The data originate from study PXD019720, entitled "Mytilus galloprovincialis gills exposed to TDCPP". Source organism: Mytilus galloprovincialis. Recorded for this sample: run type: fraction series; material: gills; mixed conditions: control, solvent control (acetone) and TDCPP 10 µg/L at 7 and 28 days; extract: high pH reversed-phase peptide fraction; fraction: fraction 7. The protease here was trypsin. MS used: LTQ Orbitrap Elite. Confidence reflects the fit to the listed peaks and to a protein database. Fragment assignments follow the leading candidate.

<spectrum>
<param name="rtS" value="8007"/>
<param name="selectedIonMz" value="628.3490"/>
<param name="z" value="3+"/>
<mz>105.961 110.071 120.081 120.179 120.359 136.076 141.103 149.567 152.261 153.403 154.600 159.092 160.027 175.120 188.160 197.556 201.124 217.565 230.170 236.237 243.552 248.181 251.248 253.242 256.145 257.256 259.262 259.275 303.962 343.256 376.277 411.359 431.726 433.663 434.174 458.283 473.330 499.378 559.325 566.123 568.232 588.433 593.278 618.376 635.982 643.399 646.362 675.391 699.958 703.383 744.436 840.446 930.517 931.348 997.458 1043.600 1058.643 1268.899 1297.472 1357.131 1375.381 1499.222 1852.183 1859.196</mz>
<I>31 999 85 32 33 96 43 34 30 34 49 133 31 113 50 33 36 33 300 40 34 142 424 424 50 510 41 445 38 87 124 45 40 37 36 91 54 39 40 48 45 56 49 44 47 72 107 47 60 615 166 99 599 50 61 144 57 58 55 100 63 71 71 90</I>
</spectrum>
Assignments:
  175.120 y1 +R
  643.399 y5
  744.436 y6 +T
  930.517 y7 +W
  1043.600 y8 +I
  343.256 b1 +(+229.16)-I
  458.283 b2 +D
  559.325 b3 +T
  646.362 b4 +S
  703.383 b5 +G
  840.446 b6 +H
  675.391 a5
  201.124 int(TV)
  110.071 immonium H
  159.092 immonium W
  230.170 cleaved tag
Matches:
1. (+229.16)-IDTSGHIWTVIQQR | almost certain
Mods: a TMT 6/10/11-plex tag on the N-terminus
Elemental formula: C81[13C]4H136N23[15N]O24
Precursor error: -0.6 ppm
Backbone bonds with an ion: 10 of 13
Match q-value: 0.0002
Order not shown by the fragments: V10-Q13